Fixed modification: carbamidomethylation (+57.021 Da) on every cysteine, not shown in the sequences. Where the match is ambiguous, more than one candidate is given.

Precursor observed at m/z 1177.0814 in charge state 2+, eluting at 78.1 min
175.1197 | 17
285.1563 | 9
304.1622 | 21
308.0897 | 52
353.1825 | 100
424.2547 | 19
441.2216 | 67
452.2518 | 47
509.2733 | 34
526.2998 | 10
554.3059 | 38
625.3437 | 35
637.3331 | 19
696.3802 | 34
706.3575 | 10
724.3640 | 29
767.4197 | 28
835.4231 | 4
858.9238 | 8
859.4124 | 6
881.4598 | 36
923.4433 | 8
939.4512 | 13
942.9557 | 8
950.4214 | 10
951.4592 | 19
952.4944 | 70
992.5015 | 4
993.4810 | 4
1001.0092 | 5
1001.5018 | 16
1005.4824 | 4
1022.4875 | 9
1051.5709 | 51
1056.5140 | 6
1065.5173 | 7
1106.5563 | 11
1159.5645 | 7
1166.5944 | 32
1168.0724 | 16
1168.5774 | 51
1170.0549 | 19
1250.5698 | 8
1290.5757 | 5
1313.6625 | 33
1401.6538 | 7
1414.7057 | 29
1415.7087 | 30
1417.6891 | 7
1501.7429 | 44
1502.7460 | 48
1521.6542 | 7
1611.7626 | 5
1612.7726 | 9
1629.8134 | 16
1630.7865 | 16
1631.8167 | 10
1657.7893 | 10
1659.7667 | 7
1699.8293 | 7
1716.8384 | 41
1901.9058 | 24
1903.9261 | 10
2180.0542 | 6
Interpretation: [-17.0265]-QLQVGQSQSTFDVANAAAIHER
Posterior probability: 0.99
Modifications: cyclisation to pyroglutamate on the N-terminus
Formula: C100H157N31O35
Calculated monoisotopic mass: 2352.1458 Da
Neutral mass: 2352.148 Da
Order not fixed by the main ion series: Q1-Q3
Peak annotations:
y1 175.1197
internal QVG 285.1563
y2 304.1622
b3 353.1825
a4 424.2547
y3 441.2216
b4 452.2518
b5 509.2733
y4 554.3059
y5 625.3437
b6 637.3331
y6 696.3802
b7-H2O 706.3575
b7 724.3640
y7 767.4197
y16++ 858.9238
y8 881.4598
b9 939.4512
y18-NH3++ 942.9557
y18++ 951.4592
y9 952.4944
b10-H2O 1022.4875
y10 1051.5709
y20-NH3++ 1056.5140
y11 1166.5944
p-H2O++ 1168.0724
p-NH3++ 1168.5774
y12 1313.6625
b13 1401.6538
y13 1414.7057
y13 isotope 1415.7087
y14 1501.7429
y14 isotope 1502.7460
y15-NH3 1612.7726
y15 1629.8134
b16 1657.7893
y16 1716.8384
y18 1901.9058

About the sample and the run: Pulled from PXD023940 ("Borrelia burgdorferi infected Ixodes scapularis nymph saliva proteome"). The proteins had been digested by trypsin. MS used: Q Exactive.